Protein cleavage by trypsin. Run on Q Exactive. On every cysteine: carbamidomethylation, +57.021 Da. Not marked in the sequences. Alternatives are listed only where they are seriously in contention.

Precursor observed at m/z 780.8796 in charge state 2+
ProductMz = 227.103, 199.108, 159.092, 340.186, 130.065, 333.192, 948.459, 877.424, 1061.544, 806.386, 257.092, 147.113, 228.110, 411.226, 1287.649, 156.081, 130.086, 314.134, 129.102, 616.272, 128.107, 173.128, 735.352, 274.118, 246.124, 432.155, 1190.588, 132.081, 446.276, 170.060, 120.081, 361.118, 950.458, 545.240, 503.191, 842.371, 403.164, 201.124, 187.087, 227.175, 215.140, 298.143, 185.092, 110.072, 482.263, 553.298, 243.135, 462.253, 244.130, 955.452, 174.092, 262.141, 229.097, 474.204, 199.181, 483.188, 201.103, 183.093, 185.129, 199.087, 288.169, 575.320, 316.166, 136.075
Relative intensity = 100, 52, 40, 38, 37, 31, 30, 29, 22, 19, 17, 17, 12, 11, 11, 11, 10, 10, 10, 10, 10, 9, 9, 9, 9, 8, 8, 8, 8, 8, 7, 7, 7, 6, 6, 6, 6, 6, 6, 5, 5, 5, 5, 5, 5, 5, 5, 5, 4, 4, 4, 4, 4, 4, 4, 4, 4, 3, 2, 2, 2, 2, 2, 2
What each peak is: 129.102 -> y1-H2O+, 130.086 -> y1-NH3+, 147.113 -> y1+, 159.092 -> imm(W), 246.124 -> a2+, 274.118 -> b2+, 314.134 -> int(SPE), 316.166 -> y2-NH3+, 333.192 -> y2+, 340.186 -> int(PEL), 361.118 -> int(ACE), 403.164 -> int(CEI), 411.226 -> int(PELA), 432.155 -> int(AACE), 446.276 -> y3+, 474.204 -> int(ACEI), 482.263 -> int(PELAA), 553.298 -> int(PELAAA), 575.320 -> y4+, 735.352 -> y5+, 806.386 -> y6+, 877.424 -> y7+, 948.459 -> y8+, 1061.544 -> y9+, 1190.588 -> y10+, 1287.649 -> y11+
Suggested sequence: WSPELAAACEIWK 0.99
Mods: only the fixed ones; Formula: C72H105N17O20S; Theoretical neutral mass: 1559.7443 Da; Error: +0.3 ppm; Backbone bonds with an ion: 11 of 12; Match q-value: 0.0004; From protein: Ribulose bisphosphate carboxylase large chain (rbcL, A0A0G2QXK2); Position in protein: 451-463; Observed mass: 1559.745 Da; Stretches of unproven order: W1-S2